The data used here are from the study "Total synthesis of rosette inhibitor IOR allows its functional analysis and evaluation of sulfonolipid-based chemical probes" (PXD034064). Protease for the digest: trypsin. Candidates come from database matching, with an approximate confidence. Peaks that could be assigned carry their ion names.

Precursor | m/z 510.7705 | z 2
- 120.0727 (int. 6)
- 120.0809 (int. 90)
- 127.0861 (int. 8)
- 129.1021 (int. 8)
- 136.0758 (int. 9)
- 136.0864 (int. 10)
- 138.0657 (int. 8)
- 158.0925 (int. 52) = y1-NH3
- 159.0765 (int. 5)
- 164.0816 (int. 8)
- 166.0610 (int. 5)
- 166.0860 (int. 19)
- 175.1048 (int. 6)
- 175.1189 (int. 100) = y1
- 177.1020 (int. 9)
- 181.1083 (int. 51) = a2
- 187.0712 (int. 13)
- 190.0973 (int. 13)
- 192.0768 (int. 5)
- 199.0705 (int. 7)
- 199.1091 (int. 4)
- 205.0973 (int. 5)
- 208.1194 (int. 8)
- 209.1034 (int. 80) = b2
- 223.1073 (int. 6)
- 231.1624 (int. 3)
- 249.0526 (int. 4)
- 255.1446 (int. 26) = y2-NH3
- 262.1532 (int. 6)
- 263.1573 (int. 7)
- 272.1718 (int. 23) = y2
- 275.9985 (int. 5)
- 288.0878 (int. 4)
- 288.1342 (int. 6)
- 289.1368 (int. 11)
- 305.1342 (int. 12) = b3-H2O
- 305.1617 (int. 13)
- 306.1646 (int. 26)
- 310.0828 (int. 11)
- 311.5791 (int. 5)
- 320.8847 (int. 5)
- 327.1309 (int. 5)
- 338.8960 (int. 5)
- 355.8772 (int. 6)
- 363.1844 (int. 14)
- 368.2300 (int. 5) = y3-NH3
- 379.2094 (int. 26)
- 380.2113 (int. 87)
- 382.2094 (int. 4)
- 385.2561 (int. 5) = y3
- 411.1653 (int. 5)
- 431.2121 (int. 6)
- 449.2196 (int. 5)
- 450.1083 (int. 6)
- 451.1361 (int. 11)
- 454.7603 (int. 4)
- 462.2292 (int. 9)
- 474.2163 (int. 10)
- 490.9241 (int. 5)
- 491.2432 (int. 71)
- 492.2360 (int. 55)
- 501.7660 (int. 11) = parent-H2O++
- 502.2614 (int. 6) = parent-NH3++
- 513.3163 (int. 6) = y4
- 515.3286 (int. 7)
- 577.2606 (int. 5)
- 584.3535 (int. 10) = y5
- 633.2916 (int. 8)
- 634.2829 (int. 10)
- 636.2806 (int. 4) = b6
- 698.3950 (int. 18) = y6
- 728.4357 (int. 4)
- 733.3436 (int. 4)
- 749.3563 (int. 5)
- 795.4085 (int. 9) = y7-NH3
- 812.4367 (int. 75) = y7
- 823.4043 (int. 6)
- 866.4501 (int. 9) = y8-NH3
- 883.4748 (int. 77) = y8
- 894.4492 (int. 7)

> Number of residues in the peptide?
The peptide has 9 residues.

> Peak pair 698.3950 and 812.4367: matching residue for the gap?
The residue mass of asparagine (N) is 114.0429, which matches the gap of 114.0417.

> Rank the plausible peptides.
HANNAQLPR (99%)

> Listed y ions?
y1, y2, y3, y4, y5, y6, y7 and y8.